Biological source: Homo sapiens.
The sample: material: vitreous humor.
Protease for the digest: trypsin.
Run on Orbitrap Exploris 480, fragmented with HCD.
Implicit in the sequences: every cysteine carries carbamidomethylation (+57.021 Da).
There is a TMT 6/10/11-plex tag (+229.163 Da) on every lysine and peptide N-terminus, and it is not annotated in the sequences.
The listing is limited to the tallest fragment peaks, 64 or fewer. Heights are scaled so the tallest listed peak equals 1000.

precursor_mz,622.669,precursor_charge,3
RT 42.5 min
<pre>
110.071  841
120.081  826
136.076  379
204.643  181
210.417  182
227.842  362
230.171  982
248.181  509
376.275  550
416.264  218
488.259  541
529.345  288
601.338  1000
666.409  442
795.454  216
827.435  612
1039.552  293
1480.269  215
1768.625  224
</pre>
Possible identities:
1. EELPEPFEHLLQR, probability 99%
PTMs: only the fixed ones
Theoretical neutral mass: 1864.9886 Da
Backbone bonds with an ion: 7 of 12
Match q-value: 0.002
Protein's organism: Homo sapiens
Observed mass: 1864.985 Da
Fragment annotation: immonium H = 110.071; immonium F = 120.081; whole tag = 230.171; y(3) = 416.264; b(2) = 488.259; y(4) = 529.345; b(3) = 601.338; y(5) = 666.409; y(6) = 795.454; b(5) = 827.435; y(8) = 1039.552